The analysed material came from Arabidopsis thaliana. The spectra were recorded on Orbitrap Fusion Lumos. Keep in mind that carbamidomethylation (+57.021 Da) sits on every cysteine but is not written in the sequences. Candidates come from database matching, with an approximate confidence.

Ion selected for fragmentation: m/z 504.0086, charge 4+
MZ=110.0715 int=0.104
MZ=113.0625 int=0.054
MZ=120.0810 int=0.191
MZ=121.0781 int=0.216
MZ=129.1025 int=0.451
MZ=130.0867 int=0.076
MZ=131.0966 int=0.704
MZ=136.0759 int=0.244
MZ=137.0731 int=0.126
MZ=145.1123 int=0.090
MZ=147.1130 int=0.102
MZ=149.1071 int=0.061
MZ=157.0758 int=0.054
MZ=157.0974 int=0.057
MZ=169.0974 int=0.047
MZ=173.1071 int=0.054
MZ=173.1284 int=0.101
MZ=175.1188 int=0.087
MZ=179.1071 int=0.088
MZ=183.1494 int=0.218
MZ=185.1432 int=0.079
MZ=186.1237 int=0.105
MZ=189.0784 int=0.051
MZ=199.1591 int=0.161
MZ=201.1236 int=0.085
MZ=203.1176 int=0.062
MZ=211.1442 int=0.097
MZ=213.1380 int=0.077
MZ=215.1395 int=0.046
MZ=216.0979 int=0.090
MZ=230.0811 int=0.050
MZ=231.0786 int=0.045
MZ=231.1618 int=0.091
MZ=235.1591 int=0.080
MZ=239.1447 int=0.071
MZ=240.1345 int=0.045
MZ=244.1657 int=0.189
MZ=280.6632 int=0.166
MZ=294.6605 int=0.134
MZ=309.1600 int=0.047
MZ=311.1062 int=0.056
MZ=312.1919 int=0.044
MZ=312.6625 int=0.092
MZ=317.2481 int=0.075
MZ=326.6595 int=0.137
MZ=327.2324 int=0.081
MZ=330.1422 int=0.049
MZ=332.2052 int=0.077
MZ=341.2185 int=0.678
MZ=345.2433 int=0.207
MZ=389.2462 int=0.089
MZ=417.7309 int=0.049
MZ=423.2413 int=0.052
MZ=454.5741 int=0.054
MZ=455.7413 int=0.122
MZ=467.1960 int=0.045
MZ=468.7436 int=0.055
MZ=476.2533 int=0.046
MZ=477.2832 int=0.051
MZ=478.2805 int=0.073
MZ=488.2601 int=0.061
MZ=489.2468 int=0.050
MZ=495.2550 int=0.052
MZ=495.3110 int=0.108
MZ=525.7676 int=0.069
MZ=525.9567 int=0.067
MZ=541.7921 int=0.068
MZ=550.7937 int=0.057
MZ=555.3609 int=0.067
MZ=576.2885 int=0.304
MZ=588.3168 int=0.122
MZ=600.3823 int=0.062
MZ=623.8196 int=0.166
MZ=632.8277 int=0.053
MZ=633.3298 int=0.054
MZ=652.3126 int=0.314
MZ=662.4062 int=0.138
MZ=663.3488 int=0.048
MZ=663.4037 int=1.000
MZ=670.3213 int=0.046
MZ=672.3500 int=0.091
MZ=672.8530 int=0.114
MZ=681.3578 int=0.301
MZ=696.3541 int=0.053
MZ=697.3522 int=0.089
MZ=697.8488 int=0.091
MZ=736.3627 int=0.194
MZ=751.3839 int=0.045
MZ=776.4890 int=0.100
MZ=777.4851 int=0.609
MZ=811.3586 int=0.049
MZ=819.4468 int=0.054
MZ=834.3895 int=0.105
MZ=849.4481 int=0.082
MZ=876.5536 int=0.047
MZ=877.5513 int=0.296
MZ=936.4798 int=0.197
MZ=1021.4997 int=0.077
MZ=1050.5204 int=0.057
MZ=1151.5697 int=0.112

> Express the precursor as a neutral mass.
Applying (m/z − 1.00728) × 4 yields 2012.005 Da.

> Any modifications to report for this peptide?
Yes, namely oxidation on M6.

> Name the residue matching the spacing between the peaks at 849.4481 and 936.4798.
They sit 87.0317 apart, and that matches serine (S) (residue mass 87.0320).

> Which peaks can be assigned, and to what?
147.1130	y1 +K
244.1657	y2 +P
341.2185	y3 +P
478.2805	y4 +H
736.3627	y6 +EE
849.4481	y7 +L
936.4798	y8 +S
468.7436	y8 2+
1050.5204	y9 +N
525.7676	y9 2+
1151.5697	y10 +T
576.2885	y10 2+
632.8277	y11 2+ +L
681.3578	y12 2+ +P
454.5741	y12 3+
186.1237	b2 +GK
652.3126	b6
326.6595	b6 2+
129.1025	y1-H2O
130.0867	y1-NH3
623.8196	y11-H2O 2+
672.3500	y12-H2O 2+
169.0974	b2-NH3
588.3168	b6-CH4SO
312.1919	int PLT
467.1960	int GVYM[Oxidation]
110.0715	immonium H
136.0759	immonium Y
633.3298	y11 2+ iso1
672.8530	y12-H2O 2+ iso1

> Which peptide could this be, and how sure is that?
GKGVYM[Oxidation]PLTNSLEEHPPK
Certainty: 0.99

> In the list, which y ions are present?
y1, y2, y3, y4, y6, y7, y8, y9, y10, y11 and y12.